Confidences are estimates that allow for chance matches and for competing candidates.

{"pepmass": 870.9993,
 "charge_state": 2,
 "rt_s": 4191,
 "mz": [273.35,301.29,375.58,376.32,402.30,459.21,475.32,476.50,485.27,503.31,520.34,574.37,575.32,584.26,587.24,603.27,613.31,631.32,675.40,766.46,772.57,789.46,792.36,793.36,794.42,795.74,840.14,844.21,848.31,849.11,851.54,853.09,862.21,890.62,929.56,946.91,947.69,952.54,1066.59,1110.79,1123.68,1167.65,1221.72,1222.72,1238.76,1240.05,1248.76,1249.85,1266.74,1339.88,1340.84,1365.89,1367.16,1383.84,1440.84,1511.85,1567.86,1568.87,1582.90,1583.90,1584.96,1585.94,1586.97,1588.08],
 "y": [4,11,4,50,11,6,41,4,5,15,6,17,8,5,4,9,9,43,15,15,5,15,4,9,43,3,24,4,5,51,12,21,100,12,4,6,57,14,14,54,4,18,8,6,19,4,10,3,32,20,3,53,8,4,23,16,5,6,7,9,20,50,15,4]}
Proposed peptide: (tmt)-ATTQYGTNTVVK(tmt) (99%)
Modifications: a TMT 6/10/11-plex tag on the N-terminus and a TMT 6/10/11-plex tag on K12
Chemical formula: C71[13C]8H131N17[15N]2O24
Error: +1.0 ppm
Share of listed intensity explained: 72%
Backbone bonds with an ion: 11 of 11
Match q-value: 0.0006
Source protein: Proteasome activator protein (PAPYR_2573, A0ABQ8UU96)
Position in protein: 88-99
Precursor neutral mass: 1739.984 Da
Ion assignments: 273.35 -> a1, 301.29 -> b1, 376.32 -> y1, 402.30 -> b2, 475.32 -> y2 or a3, 485.27 -> b3-H2O, 503.31 -> b3, 574.37 -> y3, 575.32 -> y3 13C, 603.27 -> a4, 613.31 -> b4-H2O, 631.32 -> b4, 675.40 -> y4, 766.46 -> a5, 772.57 -> y5-NH3, 789.46 -> y5, 794.42 -> b5, 851.54 -> b6, 862.21 -> precursor-H2O(2+), 890.62 -> y6, 929.56 -> y7-H2O, 947.69 -> y7, 952.54 -> b7, 1066.59 -> b8, 1110.79 -> y8, 1167.65 -> b9, 1221.72 -> y9-NH3, 1222.72 -> y9-NH3 13C, 1238.76 -> y9, 1248.76 -> b10-H2O, 1249.85 -> b10-H2O 13C, 1266.74 -> b10, 1339.88 -> y10, 1340.84 -> y10 13C, 1365.89 -> b11, 1440.84 -> y11

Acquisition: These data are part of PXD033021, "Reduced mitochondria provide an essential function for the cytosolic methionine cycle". Source species: Paratrimastix pyriformis. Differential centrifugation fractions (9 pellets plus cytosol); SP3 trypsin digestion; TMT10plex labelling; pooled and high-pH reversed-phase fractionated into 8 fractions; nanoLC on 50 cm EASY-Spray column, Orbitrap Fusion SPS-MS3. Recorded for this sample: material: cells; tmt channels: differential centrifugation subcellular fractions (LOPIT). The protease used was trypsin. Instrument: Orbitrap Fusion (fragmentation by CID). Expect fragment mass errors of up to 0.5 m/z.